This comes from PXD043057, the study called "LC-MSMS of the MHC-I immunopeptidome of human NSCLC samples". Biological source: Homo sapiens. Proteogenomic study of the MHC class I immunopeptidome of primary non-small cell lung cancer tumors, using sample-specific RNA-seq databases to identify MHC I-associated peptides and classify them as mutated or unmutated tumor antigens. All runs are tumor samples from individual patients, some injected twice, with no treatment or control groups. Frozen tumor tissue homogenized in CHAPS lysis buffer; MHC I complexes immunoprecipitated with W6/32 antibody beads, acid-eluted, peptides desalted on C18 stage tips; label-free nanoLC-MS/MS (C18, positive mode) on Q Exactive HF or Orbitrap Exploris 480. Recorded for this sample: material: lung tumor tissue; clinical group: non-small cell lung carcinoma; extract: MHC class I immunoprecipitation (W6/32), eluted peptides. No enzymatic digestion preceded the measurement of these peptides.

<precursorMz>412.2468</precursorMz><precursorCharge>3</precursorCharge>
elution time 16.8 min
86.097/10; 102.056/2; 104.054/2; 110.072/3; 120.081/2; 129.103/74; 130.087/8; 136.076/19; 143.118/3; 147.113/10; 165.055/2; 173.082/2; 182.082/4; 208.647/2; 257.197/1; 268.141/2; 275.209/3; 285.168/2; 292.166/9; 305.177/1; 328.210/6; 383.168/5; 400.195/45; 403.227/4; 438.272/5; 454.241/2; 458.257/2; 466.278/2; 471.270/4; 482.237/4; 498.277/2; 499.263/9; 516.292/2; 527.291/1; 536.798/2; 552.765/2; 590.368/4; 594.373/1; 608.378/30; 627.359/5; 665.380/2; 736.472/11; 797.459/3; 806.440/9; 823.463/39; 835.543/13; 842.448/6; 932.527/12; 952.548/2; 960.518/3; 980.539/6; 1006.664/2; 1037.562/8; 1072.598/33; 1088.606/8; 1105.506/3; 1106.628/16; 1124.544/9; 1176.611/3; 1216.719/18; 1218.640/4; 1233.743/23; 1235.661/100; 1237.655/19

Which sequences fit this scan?
- QRDVKGLYKK [0.99]

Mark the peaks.
86.097,immonium L/I
129.103,y1-H2O
130.087,y1-NH3
136.076,immonium Y
147.113,y1
257.197,y2-H2O
268.141,b2-NH3
275.209,y2
285.168,b2
305.177,b5-H2O^2+
383.168,b3-NH3
400.195,b3
438.272,y3
471.270,a4
482.237,b4-NH3
499.263,b4
608.378,y5
627.359,b5
736.472,y6
797.459,b7
835.543,y7

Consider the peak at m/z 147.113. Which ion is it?
Ion y1 is the peak at m/z 147.113: the last residue (K), charge 1+.